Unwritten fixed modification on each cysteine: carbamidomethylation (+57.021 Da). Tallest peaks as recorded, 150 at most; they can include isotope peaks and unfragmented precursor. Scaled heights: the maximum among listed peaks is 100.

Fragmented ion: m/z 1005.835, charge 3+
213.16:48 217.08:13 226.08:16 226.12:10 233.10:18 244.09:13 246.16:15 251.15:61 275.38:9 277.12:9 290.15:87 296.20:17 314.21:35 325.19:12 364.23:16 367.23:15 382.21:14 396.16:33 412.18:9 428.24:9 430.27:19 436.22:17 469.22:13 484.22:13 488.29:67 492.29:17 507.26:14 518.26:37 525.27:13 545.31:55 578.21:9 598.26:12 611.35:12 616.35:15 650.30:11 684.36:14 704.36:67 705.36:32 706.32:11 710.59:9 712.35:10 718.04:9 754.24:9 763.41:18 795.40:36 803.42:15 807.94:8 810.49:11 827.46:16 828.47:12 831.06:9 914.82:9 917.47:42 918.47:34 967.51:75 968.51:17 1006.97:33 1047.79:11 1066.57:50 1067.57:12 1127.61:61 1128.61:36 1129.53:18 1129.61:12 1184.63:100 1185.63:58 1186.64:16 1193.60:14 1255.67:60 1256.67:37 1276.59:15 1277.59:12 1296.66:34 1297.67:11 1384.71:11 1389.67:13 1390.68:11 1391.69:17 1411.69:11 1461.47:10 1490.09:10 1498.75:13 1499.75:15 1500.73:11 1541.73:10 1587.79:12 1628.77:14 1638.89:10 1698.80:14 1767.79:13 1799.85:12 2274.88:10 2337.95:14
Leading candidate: LHLQSTDYGNFLQNEAGPLNVSVIDDR - 0.99
PTMs: none; Chemical formula: C131H203N37O45; Calculated mass: 3014.4734 Da; Explained intensity: 52%; Backbone bonds with an ion: 17 of 26; Order not fixed by the main ion series: L1-H2, S5-D7, Y8-N10, P18-L19, S22-V23, I24-D25, D26-R27
Ion assignments: 213.16 internal VI; 217.08 internal TD; 226.08 internal NE-H2O; 226.12 internal AGP; 244.09 internal NE; 251.15 b2+; 290.15 y2+; 325.19 internal PLN; 364.23 b3+; 382.21 internal GPLN; 492.29 b4+; 518.26 y4+; 704.36 y6+; 705.36 y6+ M+1; 795.40 b7+; 803.42 y7+; 917.47 y8+; 918.47 y8+ M+1; 1127.61 y10+; 1128.61 y10+ M+1; 1129.53 b10+; 1129.61 y10+ M+2; 1184.63 y11+; 1185.63 y11+ M+1; 1186.64 y11+ M+2; 1255.67 y12+; 1256.67 y12+ M+1; 1276.59 b11+; 1277.59 b11+ M+1; 1384.71 y13+; 1389.67 b12+; 1390.68 b12+ M+1; 1391.69 b12+ M+2; 1498.75 y14+; 1499.75 y14+ M+1

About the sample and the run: Protein cleavage by trypsin. These spectra were measured on Q Exactive.